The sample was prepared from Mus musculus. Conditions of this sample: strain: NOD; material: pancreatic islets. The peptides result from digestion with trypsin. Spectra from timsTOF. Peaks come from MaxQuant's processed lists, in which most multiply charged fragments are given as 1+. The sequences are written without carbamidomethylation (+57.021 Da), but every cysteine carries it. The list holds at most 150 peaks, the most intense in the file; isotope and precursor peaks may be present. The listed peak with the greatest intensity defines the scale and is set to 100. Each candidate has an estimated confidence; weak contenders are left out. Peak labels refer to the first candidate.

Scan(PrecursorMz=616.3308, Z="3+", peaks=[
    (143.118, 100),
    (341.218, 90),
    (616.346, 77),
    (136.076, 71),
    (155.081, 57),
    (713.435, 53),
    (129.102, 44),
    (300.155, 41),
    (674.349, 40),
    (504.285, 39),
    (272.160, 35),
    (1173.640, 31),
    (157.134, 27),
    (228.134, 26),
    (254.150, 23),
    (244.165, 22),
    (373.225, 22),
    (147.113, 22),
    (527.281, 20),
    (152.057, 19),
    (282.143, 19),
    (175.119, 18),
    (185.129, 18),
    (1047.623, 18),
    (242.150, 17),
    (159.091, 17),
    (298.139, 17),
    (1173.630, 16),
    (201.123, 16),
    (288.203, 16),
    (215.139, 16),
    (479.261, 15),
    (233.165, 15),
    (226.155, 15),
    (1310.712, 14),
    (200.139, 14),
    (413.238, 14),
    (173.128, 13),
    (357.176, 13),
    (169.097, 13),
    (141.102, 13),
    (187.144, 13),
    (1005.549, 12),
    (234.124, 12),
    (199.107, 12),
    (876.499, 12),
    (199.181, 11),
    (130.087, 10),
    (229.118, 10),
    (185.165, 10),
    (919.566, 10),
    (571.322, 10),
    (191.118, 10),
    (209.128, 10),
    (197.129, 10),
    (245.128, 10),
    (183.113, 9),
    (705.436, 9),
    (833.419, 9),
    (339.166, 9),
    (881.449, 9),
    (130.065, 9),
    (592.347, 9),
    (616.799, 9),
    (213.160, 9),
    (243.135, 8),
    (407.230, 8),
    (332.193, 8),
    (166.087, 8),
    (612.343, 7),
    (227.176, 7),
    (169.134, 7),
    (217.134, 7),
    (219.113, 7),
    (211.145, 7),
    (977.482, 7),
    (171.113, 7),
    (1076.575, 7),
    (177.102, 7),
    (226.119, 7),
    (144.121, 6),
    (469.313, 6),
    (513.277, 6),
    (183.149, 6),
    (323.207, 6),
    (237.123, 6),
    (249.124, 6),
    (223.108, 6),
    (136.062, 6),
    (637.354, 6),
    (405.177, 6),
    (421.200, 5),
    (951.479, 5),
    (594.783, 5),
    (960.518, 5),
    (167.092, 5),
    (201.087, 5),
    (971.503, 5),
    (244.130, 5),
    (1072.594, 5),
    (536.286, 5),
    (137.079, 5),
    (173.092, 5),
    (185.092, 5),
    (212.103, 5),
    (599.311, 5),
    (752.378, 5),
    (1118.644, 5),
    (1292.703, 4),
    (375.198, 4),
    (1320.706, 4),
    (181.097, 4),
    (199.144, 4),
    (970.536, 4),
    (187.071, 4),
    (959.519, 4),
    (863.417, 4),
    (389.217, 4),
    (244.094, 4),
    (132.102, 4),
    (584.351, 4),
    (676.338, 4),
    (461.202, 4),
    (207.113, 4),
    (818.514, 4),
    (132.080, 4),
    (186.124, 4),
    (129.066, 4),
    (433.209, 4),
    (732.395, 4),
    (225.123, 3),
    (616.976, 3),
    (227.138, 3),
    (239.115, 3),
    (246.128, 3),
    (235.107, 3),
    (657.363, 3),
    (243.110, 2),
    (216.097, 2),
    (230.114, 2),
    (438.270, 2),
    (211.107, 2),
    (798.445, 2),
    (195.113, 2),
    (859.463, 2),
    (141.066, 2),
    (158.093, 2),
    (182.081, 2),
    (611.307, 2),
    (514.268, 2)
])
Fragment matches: y1 147.113; y3 407.230; y4 504.285; y6 732.395; y8 959.519; y9 1072.594; y10 1173.640; y11 1310.712; b2 155.081; b3 254.150; b6 674.349; y1-H2O 129.102; y1-NH3 130.087; y3-H2O 389.217; y4-NH3(2+) 244.130; y11-H2O 1292.703; a3 226.155; internal INL 341.218; internal PWH 421.200; immonium Y 136.076; immonium W 159.091; immonium Y iso1 137.079
Plausible peptides: {"GPVPWHTINLDLPPYK": "fairly confident"}
PTMs: none
Elemental formula: C89H131N21O22
Monoisotopic mass: 1845.9778 Da
Bonds covered: 10 of 15
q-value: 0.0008
Species: Mus musculus
Residues whose order the peaks leave open: G1-P2, P4-W5, N9-L10, D11-L12, P14-Y15